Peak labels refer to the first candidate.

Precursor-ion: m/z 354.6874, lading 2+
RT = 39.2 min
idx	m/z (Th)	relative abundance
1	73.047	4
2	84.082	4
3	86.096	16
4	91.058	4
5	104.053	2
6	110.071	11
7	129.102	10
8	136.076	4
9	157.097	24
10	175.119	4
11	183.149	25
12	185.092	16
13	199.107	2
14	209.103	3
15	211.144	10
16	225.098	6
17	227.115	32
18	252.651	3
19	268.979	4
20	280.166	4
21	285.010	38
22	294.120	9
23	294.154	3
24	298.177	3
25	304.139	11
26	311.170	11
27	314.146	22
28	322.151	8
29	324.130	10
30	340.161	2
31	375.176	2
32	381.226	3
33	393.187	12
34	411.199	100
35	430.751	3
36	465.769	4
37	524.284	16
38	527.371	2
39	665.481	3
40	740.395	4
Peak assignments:
mz,ion
227.115,y2
314.146,y3
411.199,y4
524.284,y5
311.170,y6^2+
185.092,b2
298.177,b3
209.103,y2-H2O
393.187,y4-H2O
280.166,b3-H2O
157.097,a2
183.149,internal-PL-CO
211.144,internal-PL
225.098,internal-SH
304.139,internal-PSH-H2O
322.151,internal-PSH
86.096,L/I immonium
110.071,H immonium
Best candidate: SPLPSHA
Chance of being right: 0.99
Formula: C31H49N9O10 | Precursor error: +0.0 ppm | Bonds covered: 5 of 6 | Measured neutral mass: 707.360 Da | Cleavage: one end was not made by the enzyme | Residues the ladder does not order: H6-A7

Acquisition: Taxonomy: Mus musculus. Sample details: strain: CBB6F1; material: mandible (dentary); genotype: wild type; treatment: post-mortem at 21 °C; time: 24 h post-mortem. The peptides come from proteins digested with trypsin. What were the spectra measured on? Q Exactive.